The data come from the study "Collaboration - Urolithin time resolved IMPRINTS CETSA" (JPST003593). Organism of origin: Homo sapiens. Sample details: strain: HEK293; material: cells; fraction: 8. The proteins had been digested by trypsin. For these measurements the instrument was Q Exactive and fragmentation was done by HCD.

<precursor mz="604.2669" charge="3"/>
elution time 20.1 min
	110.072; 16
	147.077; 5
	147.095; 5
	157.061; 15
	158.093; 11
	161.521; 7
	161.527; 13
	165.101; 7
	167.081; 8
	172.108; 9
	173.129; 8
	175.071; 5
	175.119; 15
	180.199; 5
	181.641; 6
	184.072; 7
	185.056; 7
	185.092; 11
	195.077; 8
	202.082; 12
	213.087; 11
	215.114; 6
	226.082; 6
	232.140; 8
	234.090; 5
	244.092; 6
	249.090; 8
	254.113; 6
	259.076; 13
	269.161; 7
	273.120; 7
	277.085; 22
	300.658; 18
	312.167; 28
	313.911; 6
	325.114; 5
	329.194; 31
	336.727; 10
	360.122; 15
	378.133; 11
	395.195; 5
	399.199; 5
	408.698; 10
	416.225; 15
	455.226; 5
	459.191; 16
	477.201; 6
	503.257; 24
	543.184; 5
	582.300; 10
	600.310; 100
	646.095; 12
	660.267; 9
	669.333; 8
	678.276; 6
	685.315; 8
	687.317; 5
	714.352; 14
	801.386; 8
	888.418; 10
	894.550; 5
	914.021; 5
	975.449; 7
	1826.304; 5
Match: M(ox)ETVSNASSSSNPSSPGR 0.99
PTMs: oxidation on M1
Calculated mass: 1809.7799 Da
Precursor error: -0.6 ppm
Explained intensity: 72%
Backbone bonds with an ion: 14 of 17
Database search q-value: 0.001
Protein match: Sister chromatid cohesion protein PDS5 homolog B (PDS5B, Q9NTI5)
Precursor neutral mass: 1809.779 Da
Order not fixed by the main ion series: M1-E2, S5-N6, A7-S8
Assigned peaks: {"y6+": 600.31, "y3+": 329.19, "y3-NH3+": 312.17, "y5+": 503.26, "b2+": 277.09, "y6++": 300.66, "b4-H2O+": 459.19, "y1+": 175.12, "int. SS-H2O": 157.06, "y4+": 416.23, "b3-H2O+": 360.12, "y7+": 714.35, "b2-H2O+": 259.08, "int. SN": 202.08, "b3+": 378.13, "y1-NH3+": 158.09, "b2-CH4SO+": 213.09, "int. PS": 185.09, "y6-H2O+": 582.30, "y9+": 888.42, "b6-H2O+": 660.27, "b7-CH4SO+": 685.32, "a2+": 249.09, "y8+": 801.39, "int. PS-H2O": 167.08, "y2+": 232.14, "int. SN-H2O": 184.07, "y10+": 975.45, "int. SNA": 273.12, "y3++": 165.10, "y2-NH3+": 215.11, "b6+": 678.28, "b4+": 477.20, "int. SS-CO": 147.08, "y4-NH3+": 399.20, "int. SS": 175.07}